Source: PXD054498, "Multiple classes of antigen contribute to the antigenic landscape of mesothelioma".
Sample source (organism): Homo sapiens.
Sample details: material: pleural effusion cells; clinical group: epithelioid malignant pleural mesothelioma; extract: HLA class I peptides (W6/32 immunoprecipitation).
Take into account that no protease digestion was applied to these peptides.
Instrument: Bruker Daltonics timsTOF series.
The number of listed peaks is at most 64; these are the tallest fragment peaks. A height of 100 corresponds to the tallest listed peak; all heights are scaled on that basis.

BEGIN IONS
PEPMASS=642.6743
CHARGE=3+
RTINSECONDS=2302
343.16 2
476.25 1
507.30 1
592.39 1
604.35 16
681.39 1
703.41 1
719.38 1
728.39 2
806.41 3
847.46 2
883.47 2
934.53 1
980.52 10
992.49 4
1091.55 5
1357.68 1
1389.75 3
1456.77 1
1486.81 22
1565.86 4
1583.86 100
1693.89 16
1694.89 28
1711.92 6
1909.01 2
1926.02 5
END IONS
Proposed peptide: DVQPPGLKVWSDPFGRK
Estimated probability: 99%
Mods: none
Formula: C89H136N24O24
Theoretical neutral mass: 1925.0159 Da
Mass error: -7.7 ppm
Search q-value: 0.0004
From protein: Small integral membrane protein 20 (SMIM20, Q8N5G0)
Residues: 51-67
Organism: Homo sapiens
Residues the ladder does not order: D1-V2, G6-K8, F14-K17
Fragment assignments:
1583.86  y14
1694.89  y15-NH3
1486.81  y13
1693.89  y15-H2O
604.35  y5
1711.92  y15
1926.02  precursor
1091.55  y9
1565.86  y14-H2O
992.49  y8
1389.75  y12
806.41  y7
343.16  b3
847.46  y15-H2O^2
719.38  y6
934.53  b9
507.30  y4
592.39  int(PPGLKV)